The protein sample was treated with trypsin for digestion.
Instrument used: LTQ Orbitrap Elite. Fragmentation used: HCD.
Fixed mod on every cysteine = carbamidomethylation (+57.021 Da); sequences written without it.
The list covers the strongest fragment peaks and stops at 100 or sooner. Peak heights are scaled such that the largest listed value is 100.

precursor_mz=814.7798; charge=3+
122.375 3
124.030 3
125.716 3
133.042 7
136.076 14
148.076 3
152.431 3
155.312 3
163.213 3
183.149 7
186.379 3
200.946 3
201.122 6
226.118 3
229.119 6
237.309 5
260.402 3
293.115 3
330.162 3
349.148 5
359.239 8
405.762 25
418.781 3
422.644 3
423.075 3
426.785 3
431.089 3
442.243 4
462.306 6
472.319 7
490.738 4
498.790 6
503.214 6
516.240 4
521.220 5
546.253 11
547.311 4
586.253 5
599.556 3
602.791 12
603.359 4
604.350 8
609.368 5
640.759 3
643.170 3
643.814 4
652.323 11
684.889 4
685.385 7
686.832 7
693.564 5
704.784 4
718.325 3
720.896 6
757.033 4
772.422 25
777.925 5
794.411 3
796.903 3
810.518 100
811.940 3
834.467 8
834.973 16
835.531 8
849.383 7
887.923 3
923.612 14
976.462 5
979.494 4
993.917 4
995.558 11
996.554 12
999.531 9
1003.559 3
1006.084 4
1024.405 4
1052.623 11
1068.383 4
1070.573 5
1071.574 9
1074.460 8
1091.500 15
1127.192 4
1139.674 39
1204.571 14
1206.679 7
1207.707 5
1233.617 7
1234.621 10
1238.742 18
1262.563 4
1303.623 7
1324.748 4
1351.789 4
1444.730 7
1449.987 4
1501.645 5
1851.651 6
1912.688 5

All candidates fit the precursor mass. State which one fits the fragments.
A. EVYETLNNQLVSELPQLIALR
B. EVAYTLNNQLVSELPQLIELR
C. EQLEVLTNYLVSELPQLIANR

A, which is EVYETLNNQLVSELPQLIALR.

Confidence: secure
Matched peaks: y3 (359.239), y4 (472.319), y7 (810.518), y7²⁺ (405.762), y8 (923.612), y8²⁺ (462.306), y10 (1139.674), y11 (1238.742), b2 (229.119), b4 (521.220), b7 (849.383), b9 (1091.500), b10 (1204.571), b4-H2O (503.214), b9-NH3 (1074.460), a2 (201.122), int(PQ) (226.118), int(YE) (293.115), imm. Y (136.076)